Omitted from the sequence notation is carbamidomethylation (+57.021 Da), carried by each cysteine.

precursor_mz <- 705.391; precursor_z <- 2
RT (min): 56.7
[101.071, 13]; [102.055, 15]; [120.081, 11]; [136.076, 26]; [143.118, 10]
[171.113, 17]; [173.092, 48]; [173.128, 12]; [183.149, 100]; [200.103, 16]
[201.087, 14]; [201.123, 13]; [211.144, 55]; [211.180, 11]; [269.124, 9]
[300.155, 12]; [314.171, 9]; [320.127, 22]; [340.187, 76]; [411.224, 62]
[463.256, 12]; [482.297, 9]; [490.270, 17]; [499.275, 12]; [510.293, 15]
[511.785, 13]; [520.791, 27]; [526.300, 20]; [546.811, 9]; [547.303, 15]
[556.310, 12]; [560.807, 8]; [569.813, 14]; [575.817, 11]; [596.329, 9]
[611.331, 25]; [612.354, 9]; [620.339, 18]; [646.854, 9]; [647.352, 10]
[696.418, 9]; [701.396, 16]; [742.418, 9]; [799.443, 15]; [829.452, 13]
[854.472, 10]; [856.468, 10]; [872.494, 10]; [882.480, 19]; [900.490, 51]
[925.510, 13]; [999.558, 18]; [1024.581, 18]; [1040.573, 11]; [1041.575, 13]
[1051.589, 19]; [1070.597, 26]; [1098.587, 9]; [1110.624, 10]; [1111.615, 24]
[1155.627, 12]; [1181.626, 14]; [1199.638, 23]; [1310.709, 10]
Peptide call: none found
Observed mass: 1408.767 Da

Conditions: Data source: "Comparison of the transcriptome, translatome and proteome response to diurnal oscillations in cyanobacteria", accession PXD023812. The analysed material came from Synechocystis sp. PCC 6803 substr. GT-I. Peptides were generated by digestion with trypsin. The mass spectrometer used was Q Exactive HF, with HCD as the fragmentation method.